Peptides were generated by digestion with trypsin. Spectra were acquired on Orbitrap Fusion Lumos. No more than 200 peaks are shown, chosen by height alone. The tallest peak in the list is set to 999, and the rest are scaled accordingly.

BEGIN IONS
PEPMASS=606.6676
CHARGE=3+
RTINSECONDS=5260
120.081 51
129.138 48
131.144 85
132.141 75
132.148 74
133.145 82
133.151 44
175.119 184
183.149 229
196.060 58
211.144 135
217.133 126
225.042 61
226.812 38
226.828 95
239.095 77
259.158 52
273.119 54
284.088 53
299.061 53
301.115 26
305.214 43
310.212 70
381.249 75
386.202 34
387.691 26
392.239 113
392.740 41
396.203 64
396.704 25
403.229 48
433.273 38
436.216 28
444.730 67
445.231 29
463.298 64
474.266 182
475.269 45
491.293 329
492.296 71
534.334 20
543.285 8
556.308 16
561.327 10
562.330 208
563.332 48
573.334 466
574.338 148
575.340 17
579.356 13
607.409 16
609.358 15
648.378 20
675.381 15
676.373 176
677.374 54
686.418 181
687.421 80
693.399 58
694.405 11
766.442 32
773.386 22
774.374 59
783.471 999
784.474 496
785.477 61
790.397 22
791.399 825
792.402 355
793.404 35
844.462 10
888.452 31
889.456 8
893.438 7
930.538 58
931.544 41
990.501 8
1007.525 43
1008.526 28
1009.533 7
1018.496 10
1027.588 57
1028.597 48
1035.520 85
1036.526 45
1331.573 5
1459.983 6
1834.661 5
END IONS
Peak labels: 175.119 (y1+ +R) | 403.229 (y3+ +LD) | 474.266 (y4+ +A) | 573.334 (y5+ +V) | 686.418 (y6+ +I) | 783.471 (y7+ +P) | 392.239 (y7++) | 930.538 (y8+ +F) | 1027.588 (y9+ +P) | 491.293 (b1+ +[TMTpro]-W) | 562.330 (b2+ +A) | 676.373 (b3+ +N) | 791.399 (b4+ +D) | 888.452 (b5+ +P) | 1035.520 (b6+ +F) | 273.119 (y2-NH3+) | 386.202 (y3-NH3+) | 556.308 (y5-NH3+) | 766.442 (y7-NH3+) | 773.386 (b4-H2O+) | 774.374 (b4-NH3+) | 1018.496 (b6-NH3+) | 463.298 (a1+) | 534.334 (a2+) | 648.378 (a3+) | 1007.525 (a6+) | 183.149 (internal-PI-CO) | 211.144 (internal-PI) | 301.115 (internal-AND) | 310.212 (internal-PIV) | 381.249 (internal-PIVA) | 609.358 (internal-PIVALD) | 120.081 (Imm-F) | 305.214 (whole tag) | 129.138 (tag reporter) | 131.144 (tag reporter) | 132.141 (tag reporter) | 132.148 (tag reporter) | 133.145 (tag reporter) | 133.151 (tag reporter) | 392.740 (y7++ M+1) | 475.269 (y4+ M+1) | 492.296 (b1+ M+1) | 563.332 (b2+ M+1) | 574.338 (y5+ M+1) | 575.340 (y5+ M+2) | 677.374 (b3+ M+1) | 687.421 (y6+ M+1) | 784.474 (y7+ M+1) | 785.477 (y7+ M+2) | 792.402 (b4+ M+1) | 793.404 (b4+ M+2) | 889.456 (b5+ M+1) | 931.544 (y8+ M+1) | 1008.526 (a6+ M+1) | 1009.533 (a6+ M+2) | 1028.597 (y9+ M+1) | 1036.526 (b6+ M+1)
ID: [TMTpro]-WANDPFPIVALDR - confident, 99%
Modifications: a TMTpro tag on the N-terminus
Monoisotopic mass: 1816.9797 Da
Precursor error: +0.7 ppm
Intensity explained: 87%
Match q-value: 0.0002
Measured neutral mass: 1816.981 Da
Order not fixed by the main ion series: L11-D12